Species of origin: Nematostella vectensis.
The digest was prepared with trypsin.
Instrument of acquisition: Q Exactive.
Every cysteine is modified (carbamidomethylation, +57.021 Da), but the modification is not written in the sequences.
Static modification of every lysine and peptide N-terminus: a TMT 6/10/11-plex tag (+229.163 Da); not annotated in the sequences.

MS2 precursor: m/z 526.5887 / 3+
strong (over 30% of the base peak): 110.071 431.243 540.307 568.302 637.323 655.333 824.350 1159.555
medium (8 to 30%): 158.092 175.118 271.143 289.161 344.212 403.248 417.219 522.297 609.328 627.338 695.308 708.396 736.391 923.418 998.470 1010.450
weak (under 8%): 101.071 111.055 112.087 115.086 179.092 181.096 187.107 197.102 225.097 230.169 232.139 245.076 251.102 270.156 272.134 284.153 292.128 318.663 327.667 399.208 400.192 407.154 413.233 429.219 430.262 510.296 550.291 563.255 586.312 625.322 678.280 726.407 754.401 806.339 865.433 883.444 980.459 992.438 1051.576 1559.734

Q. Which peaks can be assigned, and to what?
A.
175.118  y1
232.139  y2
289.161  y3
417.219  y4
695.308  y6
824.350  y7
923.418  y8
1010.450  y9
344.212  b1
431.243  b2
568.302  b3
655.333  b4
754.401  b5
883.444  b6
998.470  b7
158.092  y1-NH3
272.134  y3-NH3
399.208  y4-H2O
400.192  y4-NH3
563.255  y5-NH3
678.280  y6-NH3
806.339  y7-H2O
992.438  y9-H2O
413.233  b2-H2O
550.291  b3-H2O
637.323  b4-H2O
736.391  b5-H2O
865.433  b6-H2O
980.459  b7-H2O
403.248  a2
540.307  a3
627.338  a4
726.407  a5
187.107  int. SV
197.102  int. SH-CO
225.097  int. SH
245.076  int. ED
292.128  int. YQ
407.154  int. DYQ
101.071  Q immonium
110.071  H immonium
112.087  R-NH3 immonium
230.169  intact tag

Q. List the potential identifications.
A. NSHSVEDYQGGR - high, 99%